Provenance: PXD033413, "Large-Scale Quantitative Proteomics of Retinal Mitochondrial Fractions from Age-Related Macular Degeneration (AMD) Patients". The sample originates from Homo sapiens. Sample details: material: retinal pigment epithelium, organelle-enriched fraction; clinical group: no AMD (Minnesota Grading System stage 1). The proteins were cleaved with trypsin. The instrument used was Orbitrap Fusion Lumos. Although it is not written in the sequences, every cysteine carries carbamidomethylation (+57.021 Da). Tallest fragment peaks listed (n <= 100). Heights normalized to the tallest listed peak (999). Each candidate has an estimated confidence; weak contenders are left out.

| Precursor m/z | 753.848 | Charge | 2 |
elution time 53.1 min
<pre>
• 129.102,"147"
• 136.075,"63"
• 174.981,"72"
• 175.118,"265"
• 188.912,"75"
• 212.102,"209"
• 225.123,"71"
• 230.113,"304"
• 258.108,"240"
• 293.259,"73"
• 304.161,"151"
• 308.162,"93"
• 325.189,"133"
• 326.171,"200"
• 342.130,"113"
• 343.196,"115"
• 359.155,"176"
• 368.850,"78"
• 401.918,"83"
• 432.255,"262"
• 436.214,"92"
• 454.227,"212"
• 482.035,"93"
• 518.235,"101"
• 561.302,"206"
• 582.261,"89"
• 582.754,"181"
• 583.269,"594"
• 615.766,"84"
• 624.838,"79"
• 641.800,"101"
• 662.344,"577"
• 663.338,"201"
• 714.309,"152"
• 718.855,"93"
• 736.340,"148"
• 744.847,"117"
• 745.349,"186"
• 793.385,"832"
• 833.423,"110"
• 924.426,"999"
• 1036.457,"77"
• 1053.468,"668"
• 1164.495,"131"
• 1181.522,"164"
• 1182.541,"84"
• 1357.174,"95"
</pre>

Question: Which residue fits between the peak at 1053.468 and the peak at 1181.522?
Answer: The distance between the peaks is 128.054, which fits the residue mass of glutamine (Q), 128.059.

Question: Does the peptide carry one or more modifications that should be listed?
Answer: Yes, it carries cyclisation to pyroglutamate on the N-terminus.

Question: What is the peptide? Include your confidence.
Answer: [-17.0265]-QLTQEMMTEKER
Match probability: 99%
Runners-up: none

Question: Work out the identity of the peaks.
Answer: y1 = 175.118; y2 = 304.161; y3 = 432.255; y4 = 561.302; y5 = 662.344; y6 = 793.385; y7 = 924.426; y8 = 1053.468; y9 = 1181.522; b2 = 225.123; b3 = 326.171; b4 = 454.227; b5 = 583.269; b6 = 714.309; y8-H2O^2+ = 518.235; y9-NH3 = 1164.495; y9-H2O^2+ = 582.261; y9-NH3^2+ = 582.754; b3-H2O = 308.162; b4-H2O = 436.214; p-H2O^2+ = 744.847; TQ-H2O internal = 212.102; TQ internal = 230.113; QE internal = 258.108; LTQ-H2O internal = 325.189; LTQ internal = 343.196; TQE internal = 359.155; p-H2O^2+ 13C = 745.349